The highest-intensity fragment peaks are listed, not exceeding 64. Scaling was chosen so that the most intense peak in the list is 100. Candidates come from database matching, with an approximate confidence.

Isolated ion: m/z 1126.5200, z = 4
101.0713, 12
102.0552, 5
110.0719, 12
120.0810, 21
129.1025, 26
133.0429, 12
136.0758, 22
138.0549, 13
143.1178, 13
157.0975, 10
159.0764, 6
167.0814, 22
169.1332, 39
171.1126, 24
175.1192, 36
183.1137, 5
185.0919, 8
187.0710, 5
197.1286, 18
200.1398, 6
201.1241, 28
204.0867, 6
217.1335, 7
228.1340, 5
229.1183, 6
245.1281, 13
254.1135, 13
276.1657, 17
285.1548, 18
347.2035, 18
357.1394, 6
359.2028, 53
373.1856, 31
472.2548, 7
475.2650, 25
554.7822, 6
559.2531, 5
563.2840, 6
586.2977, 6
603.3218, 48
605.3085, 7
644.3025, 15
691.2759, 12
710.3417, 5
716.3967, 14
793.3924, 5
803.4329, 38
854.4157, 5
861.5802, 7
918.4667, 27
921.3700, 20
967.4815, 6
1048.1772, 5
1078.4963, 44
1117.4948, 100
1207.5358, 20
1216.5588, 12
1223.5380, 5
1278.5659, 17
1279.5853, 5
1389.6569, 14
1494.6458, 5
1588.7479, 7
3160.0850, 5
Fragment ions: y5 (603.3218), y9 (1078.4963), y7 (803.4329), y1 (175.1192), a2 (201.1241), y8 (918.4667), y4 (475.2650), y10 (1207.5358), y3 (347.2035), y2 (276.1657), y11 (1278.5659), y6 (716.3967), Imm-C(cam) (133.0429), Imm-H (110.0719), Imm-Q (101.0713), b5-H2O (605.3085), y5-NH3 (586.2977), b9 (967.4815), b2 (229.1183), b11^2 (563.2840), b6 (710.3417), y13 (1494.6458), b16-NH3^2 (854.4157), int(GVA) (228.1340), Imm-E (102.0552), b7-H2O (793.3924)
Leading candidate: DIEKHSTGVASVLNLC(cam)EVLLHDC(cam)DAC(cam)ATDAEC(cam)DSIQQATR via the M+1 peak (medium); alternatively DIEKHSTGVASVLN(deam)LC(cam)EVLLHDC(cam)DAC(cam)ATDAEC(cam)DSIQQATR (very low)
Deamidation and a 13C precursor both add about 1 Da.
Species: Homo sapiens

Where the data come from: The sample is from Homo sapiens. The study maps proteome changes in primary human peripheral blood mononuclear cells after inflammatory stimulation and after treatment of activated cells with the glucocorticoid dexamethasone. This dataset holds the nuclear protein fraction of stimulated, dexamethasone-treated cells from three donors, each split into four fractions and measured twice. Sample conditions: material: peripheral blood mononuclear cells; treatment: inflammatory stimulation plus dexamethasone; extract: nuclear proteins; method: Q Exactive LC-MS/MS. Protease for the digest: trypsin. Fragmentation = HCD.